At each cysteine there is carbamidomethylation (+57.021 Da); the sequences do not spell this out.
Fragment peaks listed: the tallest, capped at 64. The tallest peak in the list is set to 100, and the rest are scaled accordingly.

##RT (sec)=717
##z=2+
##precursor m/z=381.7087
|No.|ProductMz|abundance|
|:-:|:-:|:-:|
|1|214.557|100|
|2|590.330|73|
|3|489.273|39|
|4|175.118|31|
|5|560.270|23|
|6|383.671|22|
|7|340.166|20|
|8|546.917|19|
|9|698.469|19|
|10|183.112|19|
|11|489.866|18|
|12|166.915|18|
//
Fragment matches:
m/z 175.12: y1 +R
m/z 489.27: y4 +SNI
m/z 590.33: y5 +T
ID: ATTSNIR (prob. 0.95)
Formula: C30H55N11O12
Precursor error: -0.4 ppm
Protein: UPF0182 protein Rv3193c (Rv3193c, P9WFL3)
Residues: 363-369
Observed mass: 761.403 Da
Stretches of unproven order: A1-T2, S4-I6

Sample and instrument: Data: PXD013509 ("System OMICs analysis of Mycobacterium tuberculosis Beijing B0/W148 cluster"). Sample species: Mycobacterium tuberculosis. Proteogenomic and multi-omics characterisation of Mycobacterium tuberculosis strain RUS_B0, a representative of the Beijing B0/W148 cluster, compared with reference strain H37Rv. Label-free proteomics of cultured cells was combined with genome and RNA-seq data to find expression differences, correct gene start sites and identify new genes; the H37Rv proteome came from a separate dataset. Sample details: material: cells; medium: Middlebrook 7H9 with OADC; extract: whole-cell lysate, in-gel trypsin digest. The protease used was trypsin. Note that the instrument was Q Exactive.